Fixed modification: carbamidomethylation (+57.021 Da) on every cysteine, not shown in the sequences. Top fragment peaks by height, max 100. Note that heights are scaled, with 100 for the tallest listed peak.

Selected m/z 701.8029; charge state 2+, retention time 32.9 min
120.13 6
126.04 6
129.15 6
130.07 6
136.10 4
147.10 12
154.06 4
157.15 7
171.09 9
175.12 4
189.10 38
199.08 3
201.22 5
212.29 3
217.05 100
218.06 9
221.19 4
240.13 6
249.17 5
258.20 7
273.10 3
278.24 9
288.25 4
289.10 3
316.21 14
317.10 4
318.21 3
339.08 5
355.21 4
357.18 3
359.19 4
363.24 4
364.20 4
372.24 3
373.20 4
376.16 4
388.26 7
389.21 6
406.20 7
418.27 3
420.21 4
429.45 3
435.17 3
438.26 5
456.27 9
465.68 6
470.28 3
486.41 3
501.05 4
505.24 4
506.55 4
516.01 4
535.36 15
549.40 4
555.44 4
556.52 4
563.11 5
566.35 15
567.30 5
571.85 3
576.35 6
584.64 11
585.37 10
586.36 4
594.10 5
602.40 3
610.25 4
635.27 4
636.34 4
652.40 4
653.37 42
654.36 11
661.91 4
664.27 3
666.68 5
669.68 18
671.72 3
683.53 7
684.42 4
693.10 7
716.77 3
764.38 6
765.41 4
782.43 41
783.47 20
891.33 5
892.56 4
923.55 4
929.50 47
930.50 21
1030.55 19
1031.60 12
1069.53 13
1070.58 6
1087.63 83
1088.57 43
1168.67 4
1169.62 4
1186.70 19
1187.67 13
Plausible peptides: {"SEVGTFESCQMK": 0.99}
PTMs: only the fixed ones; Elemental formula: C57H91N15O22S2; Calculated mass: 1401.5905 Da; Mass error: +0.6 ppm; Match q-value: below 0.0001
Peaks accounted for:
120.13	imm. F
147.10	y1
189.10	a2
199.08	b2-H2O
217.05	b2
278.24	y2
288.25	a3
316.21	b3
355.21	b4-H2O
373.20	b4
388.26	y3-H2O
456.27	b5-H2O
535.36	y9-H2O^2+
549.40	y4-NH3
566.35	y4
567.30	y4 isotope
653.37	y5
654.36	y5 isotope
764.38	y6-H2O
782.43	y6
783.47	y6 isotope
929.50	y7
930.50	y7 isotope
1030.55	y8
1031.60	y8 isotope
1069.53	y9-H2O
1087.63	y9
1088.57	y9 isotope
1168.67	y10-H2O
1169.62	y10-NH3
1186.70	y10
1187.67	y10 isotope

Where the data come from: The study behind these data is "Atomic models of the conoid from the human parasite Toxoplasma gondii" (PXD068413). The biological material was derived from Toxoplasma gondii. Digestion enzyme: trypsin. MS instrument: Orbitrap Eclipse. Expect fragment mass errors of up to 0.5 m/z.